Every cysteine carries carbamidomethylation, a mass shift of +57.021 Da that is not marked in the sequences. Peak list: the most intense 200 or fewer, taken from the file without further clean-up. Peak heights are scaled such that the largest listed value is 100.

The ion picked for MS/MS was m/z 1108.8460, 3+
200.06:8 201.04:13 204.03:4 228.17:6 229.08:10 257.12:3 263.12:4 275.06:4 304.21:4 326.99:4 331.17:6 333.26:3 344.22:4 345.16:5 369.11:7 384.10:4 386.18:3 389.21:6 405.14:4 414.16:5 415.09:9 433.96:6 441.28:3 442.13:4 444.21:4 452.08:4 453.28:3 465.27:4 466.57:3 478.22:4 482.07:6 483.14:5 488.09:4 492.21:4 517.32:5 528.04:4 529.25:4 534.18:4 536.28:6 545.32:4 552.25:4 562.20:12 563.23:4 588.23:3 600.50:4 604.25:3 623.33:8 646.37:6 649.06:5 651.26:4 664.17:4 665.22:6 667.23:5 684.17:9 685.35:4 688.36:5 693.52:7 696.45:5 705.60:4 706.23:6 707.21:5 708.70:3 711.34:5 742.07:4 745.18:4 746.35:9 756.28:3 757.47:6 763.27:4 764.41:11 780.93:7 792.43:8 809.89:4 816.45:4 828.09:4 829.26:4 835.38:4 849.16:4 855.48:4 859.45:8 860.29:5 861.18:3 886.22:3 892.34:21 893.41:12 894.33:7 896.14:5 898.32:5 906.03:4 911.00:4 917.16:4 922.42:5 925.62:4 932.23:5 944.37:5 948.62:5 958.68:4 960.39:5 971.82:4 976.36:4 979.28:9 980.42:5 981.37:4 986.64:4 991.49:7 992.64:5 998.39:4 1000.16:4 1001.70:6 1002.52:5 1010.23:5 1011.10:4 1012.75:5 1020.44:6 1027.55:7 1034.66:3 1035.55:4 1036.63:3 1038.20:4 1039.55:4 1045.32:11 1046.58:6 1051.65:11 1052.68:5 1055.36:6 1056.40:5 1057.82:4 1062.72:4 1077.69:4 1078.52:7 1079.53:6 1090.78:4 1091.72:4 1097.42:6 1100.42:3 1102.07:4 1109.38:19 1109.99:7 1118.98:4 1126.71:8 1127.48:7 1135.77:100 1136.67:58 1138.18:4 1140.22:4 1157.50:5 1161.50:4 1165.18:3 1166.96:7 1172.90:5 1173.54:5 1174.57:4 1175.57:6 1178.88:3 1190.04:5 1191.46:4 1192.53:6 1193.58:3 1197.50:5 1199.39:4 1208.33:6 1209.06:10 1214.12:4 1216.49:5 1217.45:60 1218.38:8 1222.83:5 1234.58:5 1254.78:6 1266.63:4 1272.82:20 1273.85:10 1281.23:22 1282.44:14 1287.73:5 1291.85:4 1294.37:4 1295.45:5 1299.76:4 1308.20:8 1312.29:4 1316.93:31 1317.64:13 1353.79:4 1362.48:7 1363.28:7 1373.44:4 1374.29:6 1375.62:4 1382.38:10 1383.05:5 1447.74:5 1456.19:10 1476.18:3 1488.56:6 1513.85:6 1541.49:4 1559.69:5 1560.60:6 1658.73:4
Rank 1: N[+0.9840]LADFMAQYPATNVEVAGHTDSVGPDAYNQK
Posterior probability: 95%
Other contenders: none
Molecular formula: C144H214N38O51S; Calculated mass: 3323.5041 Da; Matched intensity: 31%; Cleavages seen: 17 of 30; Residues whose order the peaks leave open: N1-L2, A3-D4, Q8-Y9, P10-A11, T12-E15, G18-D21, V23-G24, P25-D26, Q30-K31
What each peak is:
mz,ion
1135.77,y22++
1217.45,y23++ or b23++
1316.93,y25++
1281.23,y24++
892.34,y8+ or b8+
201.04,a2+
562.20,b5+
764.41,b7+
1051.65,y20++
1382.38,y26++
229.08,b2+
746.35,b7-H2O+
415.09,b4+
1126.71,y22-H2O++
623.33,y5+
991.49,y9+
1078.52,y10+
389.21,y3+
1055.36,b9+
1560.60,y15+ 13C
1079.53,y10+ 13C
1488.56,y14+
1559.69,y15+
1056.40,b9+ 13C
992.64,y9+ 13C
563.23,b5+ 13C
835.38,y7+
1658.73,y16+
552.25,y4+
275.06,y2+

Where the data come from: Enzymatic digestion was performed using trypsin. Data were collected with HCD fragmentation on Orbitrap Fusion. Fragment masses are of low resolution, good to about 0.5 m/z.